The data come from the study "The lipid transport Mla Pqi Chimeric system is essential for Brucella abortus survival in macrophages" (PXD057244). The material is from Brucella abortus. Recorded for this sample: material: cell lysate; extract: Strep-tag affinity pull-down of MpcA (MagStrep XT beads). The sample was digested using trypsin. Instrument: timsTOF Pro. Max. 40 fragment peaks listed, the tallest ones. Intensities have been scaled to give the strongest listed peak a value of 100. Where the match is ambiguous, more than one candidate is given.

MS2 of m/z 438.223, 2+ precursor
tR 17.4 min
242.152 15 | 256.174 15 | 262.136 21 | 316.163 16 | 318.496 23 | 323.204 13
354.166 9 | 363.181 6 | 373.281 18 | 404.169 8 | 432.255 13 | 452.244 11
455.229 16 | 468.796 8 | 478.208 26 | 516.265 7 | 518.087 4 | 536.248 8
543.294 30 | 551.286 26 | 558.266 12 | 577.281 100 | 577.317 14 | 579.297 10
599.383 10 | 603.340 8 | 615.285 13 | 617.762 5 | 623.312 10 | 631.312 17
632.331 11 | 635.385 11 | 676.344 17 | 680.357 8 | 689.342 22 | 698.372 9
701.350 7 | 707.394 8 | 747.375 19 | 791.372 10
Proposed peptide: GAAVVDMGR
How sure: 99%
Not ruled out: none
PTMs: none
Monoisotopic mass: 874.4331 Da
Share of listed intensity explained: 30%
Backbone bonds with an ion: 5 of 8
From protein: NADH:ubiquinone reductase (non-electrogenic) (BruAb2_0744, Q577N8)
Protein positions: 359-367
Neutral mass: 874.431 Da
Order not fixed by the main ion series: G1-A2, M7-R9
Fragment matches:
242.152 15 [int. AAV] | 256.174 15 [?] | 262.136 21 [?] | 316.163 16 [?] | 318.496 23 [?] | 323.204 13 [?]
354.166 9 [?] | 363.181 6 [y3] | 373.281 18 [?] | 404.169 8 [?] | 432.255 13 [?] | 452.244 11 [?]
455.229 16 [?] | 468.796 8 [?] | 478.208 26 [y4] | 516.265 7 [?] | 518.087 4 [?] | 536.248 8 [?]
543.294 30 [?] | 551.286 26 [?] | 558.266 12 [?] | 577.281 100 [y5] | 577.317 14 [?] | 579.297 10 [?]
599.383 10 [?] | 603.340 8 [?] | 615.285 13 [?] | 617.762 5 [?] | 623.312 10 [?] | 631.312 17 [?]
632.331 11 [?] | 635.385 11 [?] | 676.344 17 [y6] | 680.357 8 [?] | 689.342 22 [?] | 698.372 9 [?]
701.350 7 [?] | 707.394 8 [?] | 747.375 19 [y7] | 791.372 10 [?]